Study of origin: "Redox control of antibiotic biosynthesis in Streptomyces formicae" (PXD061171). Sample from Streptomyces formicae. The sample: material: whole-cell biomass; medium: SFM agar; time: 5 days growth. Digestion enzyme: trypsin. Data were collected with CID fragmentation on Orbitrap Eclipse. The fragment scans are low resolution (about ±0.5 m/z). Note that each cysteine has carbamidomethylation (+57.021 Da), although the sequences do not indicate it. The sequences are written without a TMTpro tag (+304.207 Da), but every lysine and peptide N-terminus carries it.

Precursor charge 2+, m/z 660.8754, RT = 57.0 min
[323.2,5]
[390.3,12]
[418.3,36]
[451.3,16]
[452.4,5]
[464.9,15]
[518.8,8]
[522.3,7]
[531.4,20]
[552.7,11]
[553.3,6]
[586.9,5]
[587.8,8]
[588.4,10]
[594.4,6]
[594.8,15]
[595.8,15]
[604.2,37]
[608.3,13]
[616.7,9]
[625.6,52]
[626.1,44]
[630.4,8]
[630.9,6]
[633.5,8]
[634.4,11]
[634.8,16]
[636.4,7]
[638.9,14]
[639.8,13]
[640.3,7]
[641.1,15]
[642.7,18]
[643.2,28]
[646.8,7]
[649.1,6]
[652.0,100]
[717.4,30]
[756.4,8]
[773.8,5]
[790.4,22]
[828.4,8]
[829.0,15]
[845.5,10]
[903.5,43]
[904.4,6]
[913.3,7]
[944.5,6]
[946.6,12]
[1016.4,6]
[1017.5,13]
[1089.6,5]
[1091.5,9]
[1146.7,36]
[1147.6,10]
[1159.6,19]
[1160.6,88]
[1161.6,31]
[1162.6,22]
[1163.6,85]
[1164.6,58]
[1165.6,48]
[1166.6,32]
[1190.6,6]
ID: LLGEQTAER, 99%
Modifications: only the fixed ones
Formula: C50[13C]7H98N14[15N]2O19
Calculated mass: 1319.7370 Da
Bonds covered: 8 of 8
Peak assignments: a1 (390.3) | b1 (418.3) | b2 (531.4) | b3 (588.4) | y5 (604.2) | prec-H2O^2 (652.0) | b4 (717.4) | y7 (790.4) | b5-NH3 (828.4) | b5 (845.5) | y8 (903.5) | y8+i (904.4) | b6 (946.6) | b7 (1017.5) | b8 (1146.7) | b8+i (1147.6)